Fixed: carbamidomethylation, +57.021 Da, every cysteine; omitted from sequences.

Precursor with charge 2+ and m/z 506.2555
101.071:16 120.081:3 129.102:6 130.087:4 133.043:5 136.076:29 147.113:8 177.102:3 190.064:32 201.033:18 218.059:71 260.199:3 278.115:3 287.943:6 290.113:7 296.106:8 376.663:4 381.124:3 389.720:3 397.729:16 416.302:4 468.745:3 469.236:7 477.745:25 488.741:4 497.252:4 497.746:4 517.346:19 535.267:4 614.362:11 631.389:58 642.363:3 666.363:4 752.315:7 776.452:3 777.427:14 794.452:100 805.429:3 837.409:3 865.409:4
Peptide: GCYNTRLK (99%)
Elemental formula: C42H70N14O13S
Theoretical neutral mass: 1010.4967 Da
Matched intensity: 83%
Cleavages seen: 7 of 7
Protein: ATP-dependent RNA helicase DDX1 (DDX1, Q92499)
Residues: 637-644
Neutral mass: 1010.496 Da
Residues whose order the peaks leave open: none
Peak annotations: 147.113 y1, 260.199 y2, 416.302 y3, 517.346 y4, 631.389 y5, 794.452 y6, 397.729 y6 2+, 477.745 y7 2+, 218.059 b2, 381.124 b3, 752.315 b6, 376.663 b6 2+, 129.102 y1-H2O, 130.087 y1-NH3, 614.362 y5-NH3, 777.427 y6-NH3, 468.745 y7-H2O 2+, 469.236 y7-NH3 2+, 190.064 a2, 497.252 p-H2O 2+, 497.746 p-NH3 2+, 278.115 int(YN), 535.267 int(YNTR), 133.043 immonium C(cam), 136.076 immonium Y

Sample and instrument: Sample: Homo sapiens. Peptides were produced with trypsin as the protease. MS/MS fragmentation: HCD.